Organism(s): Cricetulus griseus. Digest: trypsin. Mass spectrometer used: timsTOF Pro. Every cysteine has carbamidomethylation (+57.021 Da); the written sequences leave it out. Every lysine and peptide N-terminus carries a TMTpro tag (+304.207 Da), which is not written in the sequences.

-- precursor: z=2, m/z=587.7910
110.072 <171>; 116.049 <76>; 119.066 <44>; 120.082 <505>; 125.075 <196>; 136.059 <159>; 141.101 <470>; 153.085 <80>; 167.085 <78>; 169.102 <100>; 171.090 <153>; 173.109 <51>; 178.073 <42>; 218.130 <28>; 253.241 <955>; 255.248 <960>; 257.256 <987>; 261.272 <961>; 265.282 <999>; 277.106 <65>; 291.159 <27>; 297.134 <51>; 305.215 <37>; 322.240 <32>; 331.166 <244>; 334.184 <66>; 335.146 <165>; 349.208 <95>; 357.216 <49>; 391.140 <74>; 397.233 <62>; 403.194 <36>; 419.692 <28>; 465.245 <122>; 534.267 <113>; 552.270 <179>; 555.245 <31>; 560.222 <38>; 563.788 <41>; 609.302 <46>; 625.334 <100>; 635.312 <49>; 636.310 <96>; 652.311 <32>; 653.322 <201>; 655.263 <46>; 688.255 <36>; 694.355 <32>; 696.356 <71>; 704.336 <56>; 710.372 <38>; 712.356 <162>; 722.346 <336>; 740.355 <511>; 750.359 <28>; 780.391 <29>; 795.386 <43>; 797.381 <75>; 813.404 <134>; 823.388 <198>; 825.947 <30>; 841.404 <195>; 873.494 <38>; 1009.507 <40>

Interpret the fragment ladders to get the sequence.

Neutral precursor mass: 1173.567 Da, from m/z 587.7910 at charge 2+.

The b-ion series, read from the N-terminus, with a start of 1.007 (one proton):
b1 465.245: +464.238 = C(+57.02) with the terminal +304.21
b2 552.270: +87.025 = S
b3 653.322: +101.052 = T
b4 740.355: +87.033 = S
b5 841.404: +101.049 = T
Delta (MH+ - H2O - last b): 315.16 = a gap that this step does not resolve

Sequence with mass gaps: CSTST[315.16].

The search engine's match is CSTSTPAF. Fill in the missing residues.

- PAF: calculated 315.158, observed 315.16
Its calculated mass is 1173.566 Da, and the precursor gives 1173.567.

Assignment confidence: 98%
Assigned peaks: 120.082 [immonium F]; 305.215 [intact tag]; 465.245 [b1]; 534.267 [b2-H2O]; 552.270 [b2]; 625.334 [a3]; 635.312 [b3-H2O]; 653.322 [b3]; 712.356 [a4]; 722.346 [b4-H2O]; 740.355 [b4]; 813.404 [a5]; 823.388 [b5-H2O]; 841.404 [b5]